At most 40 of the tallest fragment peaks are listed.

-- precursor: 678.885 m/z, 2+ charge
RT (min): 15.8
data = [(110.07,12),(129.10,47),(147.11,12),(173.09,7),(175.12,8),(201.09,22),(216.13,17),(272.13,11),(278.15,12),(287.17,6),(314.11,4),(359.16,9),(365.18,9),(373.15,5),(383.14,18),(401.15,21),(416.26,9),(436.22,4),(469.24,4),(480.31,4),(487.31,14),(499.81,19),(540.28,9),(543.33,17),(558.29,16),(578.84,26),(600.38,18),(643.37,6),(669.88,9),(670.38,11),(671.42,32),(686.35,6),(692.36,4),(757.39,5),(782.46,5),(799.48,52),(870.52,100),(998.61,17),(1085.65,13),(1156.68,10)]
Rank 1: AEASKAQAIAGIAR
Certainty: very strong
Modified residues: none
Share of listed intensity explained: 73%
Backbone bonds with an ion: 10 of 13
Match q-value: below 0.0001
Residues whose order the peaks leave open: I9-A10, G11-A13
Fragment ions:
173.09: a2
175.12: y1
201.09: b2
216.13: SK internal
272.13: b3
287.17: ASK internal
359.16: b4
416.26: y4
469.24: b5-H2O
499.81: y10++
540.28: b6-H2O
543.33: y11++
558.29: b6
578.84: y12++
600.38: y6
643.37: y13++
669.88: precursor-H2O++
670.38: precursor-NH3++
671.42: y7
686.35: b7
757.39: b8
782.46: y8-NH3
799.48: y8
870.52: y9
998.61: y10
1085.65: y11
1156.68: y12

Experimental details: The sample under study is from Akkermansia muciniphila ATCC BAA-835. Enzyme used for proteolysis: trypsin. Instrument: Orbitrap Exploris 480, HCD.